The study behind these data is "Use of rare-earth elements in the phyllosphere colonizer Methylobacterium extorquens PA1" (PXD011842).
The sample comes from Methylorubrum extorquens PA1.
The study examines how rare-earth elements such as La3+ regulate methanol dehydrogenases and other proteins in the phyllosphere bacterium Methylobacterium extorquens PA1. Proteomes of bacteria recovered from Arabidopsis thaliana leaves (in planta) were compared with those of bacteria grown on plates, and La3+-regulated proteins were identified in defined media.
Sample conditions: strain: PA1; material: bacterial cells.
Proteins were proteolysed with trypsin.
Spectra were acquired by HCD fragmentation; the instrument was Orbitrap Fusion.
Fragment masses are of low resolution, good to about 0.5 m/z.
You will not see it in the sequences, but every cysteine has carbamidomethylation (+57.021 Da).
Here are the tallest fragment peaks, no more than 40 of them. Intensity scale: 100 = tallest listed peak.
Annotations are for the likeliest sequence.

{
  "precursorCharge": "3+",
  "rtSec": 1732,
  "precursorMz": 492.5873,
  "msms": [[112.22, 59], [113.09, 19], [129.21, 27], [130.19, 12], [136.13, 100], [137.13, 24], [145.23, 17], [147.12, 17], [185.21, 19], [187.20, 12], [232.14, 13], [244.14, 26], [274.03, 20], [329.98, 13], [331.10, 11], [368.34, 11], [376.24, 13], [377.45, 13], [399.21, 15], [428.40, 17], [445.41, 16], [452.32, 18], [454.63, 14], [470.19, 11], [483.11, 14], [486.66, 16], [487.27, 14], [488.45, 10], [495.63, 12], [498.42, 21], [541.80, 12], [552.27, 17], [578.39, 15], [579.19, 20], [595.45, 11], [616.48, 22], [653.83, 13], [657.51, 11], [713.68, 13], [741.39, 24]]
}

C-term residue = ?
Lysine, symbol K.

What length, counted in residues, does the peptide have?
It contains 13 residues.

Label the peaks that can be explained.
147.12 (y1); 616.48 (y5); 145.23 (b2); 274.03 (b3); 713.68 (b7); 129.21 (y1-H2O)

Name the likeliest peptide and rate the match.
#1 SGEVIQVM(ox)PKEDK: 98%

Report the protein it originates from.
Large ribosomal subunit protein uL24 (rplX, A9W4S9), residues 22 to 34.

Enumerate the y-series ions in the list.
y1 and y5.

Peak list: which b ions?
b2, b3 and b7.

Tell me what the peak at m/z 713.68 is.
The ion b7 accounts for m/z 713.68: the first 7 residues (SGEVIQV), charge 1+.